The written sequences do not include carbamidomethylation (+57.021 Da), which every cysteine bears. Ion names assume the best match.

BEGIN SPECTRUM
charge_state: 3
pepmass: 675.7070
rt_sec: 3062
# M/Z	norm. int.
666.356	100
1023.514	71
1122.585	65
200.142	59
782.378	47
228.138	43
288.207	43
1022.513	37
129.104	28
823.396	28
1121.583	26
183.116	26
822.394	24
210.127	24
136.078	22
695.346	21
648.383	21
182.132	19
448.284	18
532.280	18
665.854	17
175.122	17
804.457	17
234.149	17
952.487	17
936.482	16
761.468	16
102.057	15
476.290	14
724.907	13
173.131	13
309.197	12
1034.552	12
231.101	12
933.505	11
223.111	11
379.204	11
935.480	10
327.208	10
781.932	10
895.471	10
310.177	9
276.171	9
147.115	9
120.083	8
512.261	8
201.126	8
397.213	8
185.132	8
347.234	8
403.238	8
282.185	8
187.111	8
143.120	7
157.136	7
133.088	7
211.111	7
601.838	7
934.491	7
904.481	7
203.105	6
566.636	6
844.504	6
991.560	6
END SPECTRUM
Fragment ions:
147.12: y(1) +K
234.15: y(2) +S
347.23: y(3) +L
448.28: y(4) +T
804.46: y(7) +ENI
933.51: y(8) +E
1034.55: y(9) +T
648.38: b(6)
761.47: b(7) +L
991.56: b(9) +TE
129.10: y(1)-18
282.19: b(3)-17
532.28: b(5)-17
844.50: b(8)-18
102.06: E immonium
136.08: Y immonium
First choice: KLGYSVLTETEENITLSK
Conf.: 99%
PTMs: none; Formula: C89H149N21O32; Calculated monoisotopic mass: 2024.0678 Da; Precursor mass error: +15.5 ppm; Matched intensity: 19%; Cleavages seen: 9 of 17; Source protein: N-acetyltransferase (BTBSAS_280016, A0A1D2K1M5); Precursor neutral mass: 2024.099 Da
Probable second peptide in the scan: LAEKLELGPHNFVNSTGLSYEDIR (4+, m/z 676.36): y(1) 175.12, b(2) 185.13, y(2) 288.21, y(3) 403.24, y(5) 695.35, y(6) 782.38, y(7) 895.47, y(8) 952.49

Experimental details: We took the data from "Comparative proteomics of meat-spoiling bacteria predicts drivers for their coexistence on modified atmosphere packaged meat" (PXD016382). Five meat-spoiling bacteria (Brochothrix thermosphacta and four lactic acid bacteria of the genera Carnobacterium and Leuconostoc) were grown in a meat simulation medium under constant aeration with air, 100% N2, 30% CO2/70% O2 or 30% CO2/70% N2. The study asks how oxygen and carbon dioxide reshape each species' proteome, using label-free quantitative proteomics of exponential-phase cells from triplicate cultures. The sample: material: bacterial cells; medium: meat simulation medium; time: exponential growth phase. Proteins were proteolysed with trypsin. The instrument was Q Exactive HF-X, and the fragmentation method was HCD.